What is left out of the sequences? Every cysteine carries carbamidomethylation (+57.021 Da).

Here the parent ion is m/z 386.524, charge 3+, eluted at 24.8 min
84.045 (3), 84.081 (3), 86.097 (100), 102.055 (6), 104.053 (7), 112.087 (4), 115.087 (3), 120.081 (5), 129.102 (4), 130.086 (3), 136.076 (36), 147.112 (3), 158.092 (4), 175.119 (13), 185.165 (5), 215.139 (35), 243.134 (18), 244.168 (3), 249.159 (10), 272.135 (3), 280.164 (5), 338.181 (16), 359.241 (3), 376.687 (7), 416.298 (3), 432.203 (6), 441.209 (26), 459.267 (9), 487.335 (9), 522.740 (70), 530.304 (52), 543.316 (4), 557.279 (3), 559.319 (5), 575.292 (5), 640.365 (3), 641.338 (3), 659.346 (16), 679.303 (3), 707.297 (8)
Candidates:
1. LYEREEYR [very high, 99%]
Modified residues: none
Monoisotopic mass: 1156.5513 Da
Protein's organism: Mus musculus
Precursor neutral mass: 1156.550 Da
Identified fragments:
84.045 3 imm E-H2O
84.081 3 none
86.097 100 imm L/I
102.055 6 imm E
104.053 7 none
112.087 4 imm R-NH3
115.087 3 none
120.081 5 none
129.102 4 none
130.086 3 none
136.076 36 imm Y
147.112 3 none
158.092 4 y1-NH3
175.119 13 y1
185.165 5 none
215.139 35 none
243.134 18 none
244.168 3 none
249.159 10 a2
272.135 3 none
280.164 5 none
338.181 16 y2
359.241 3 none
376.687 7 y5(2+)
416.298 3 none
432.203 6 y6-H2O(2+)
441.209 26 y6(2+)
459.267 9 none
487.335 9 none
522.740 70 y7(2+)
530.304 52 none
543.316 4 none
557.279 3 none
559.319 5 none
575.292 5 none
640.365 3 none
641.338 3 none
659.346 16 none
679.303 3 none
707.297 8 none

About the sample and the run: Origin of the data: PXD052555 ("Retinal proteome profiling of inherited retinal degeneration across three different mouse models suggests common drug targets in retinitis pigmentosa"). Species of origin: Mus musculus. Retinal proteomes of inherited retinal degeneration mouse models were compared with age- and sex-matched wild-type mice to find shared disease pathways and possible drug targets in retinitis pigmentosa. This set holds the rd10 cohort reared in darkness to postnatal day 28, then moved to cyclic light and sampled at postnatal day 38, with 6 rd10 and 6 wild-type retinas analysed by data-dependent acquisition. The peptides come from proteins digested with trypsin. Acquired on Q Exactive with HCD.